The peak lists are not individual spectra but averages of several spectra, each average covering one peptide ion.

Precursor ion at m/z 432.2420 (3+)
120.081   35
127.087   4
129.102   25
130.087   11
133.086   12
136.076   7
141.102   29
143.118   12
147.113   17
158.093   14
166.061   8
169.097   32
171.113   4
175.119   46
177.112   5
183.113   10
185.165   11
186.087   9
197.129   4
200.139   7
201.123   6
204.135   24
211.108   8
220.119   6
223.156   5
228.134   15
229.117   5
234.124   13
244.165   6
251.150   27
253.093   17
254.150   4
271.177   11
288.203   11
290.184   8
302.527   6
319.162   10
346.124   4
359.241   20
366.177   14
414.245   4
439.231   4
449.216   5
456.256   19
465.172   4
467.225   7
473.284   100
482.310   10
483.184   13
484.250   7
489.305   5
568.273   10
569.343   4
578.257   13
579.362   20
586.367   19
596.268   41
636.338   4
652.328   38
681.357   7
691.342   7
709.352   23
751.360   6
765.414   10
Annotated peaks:
y_1-NH3+ 158.093
y_1+ 175.119
int(NA) 186.087
int(IN-CO) 200.139
a_2+ 223.156
int(IN) 228.134
b_2+ 251.150
int(HD) 253.093
y_2-NH3+ 271.177
y_2+ 288.203
int(DTE) 346.124
y_3+ 359.241
b_3+ 366.177
a_4+ 439.231
b_4-H2O+ 449.216
y_4-NH3+ 456.256
b_4+ 467.225
y_4+ 473.284
int(HDTE) 483.184
a_5+ 568.273
y_5-NH3+ 569.343
b_5-H2O+ 578.257
y_5+ 586.367
b_5+ 596.268
a_6+ 681.357
b_6-H2O+ 691.342
b_6+ 709.352
Rank 1: IHDTELINALR
Match probability: 0.99
PTMs: none
Elemental formula: C56H95N17O18
Monoisotopic mass: 1293.7041 Da
Explained intensity: 52%
Cleavages seen: 9 of 10
Stretches of unproven order: I1-H2

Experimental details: The specimen is from Escherichia coli. Fragmentation mode: HCD.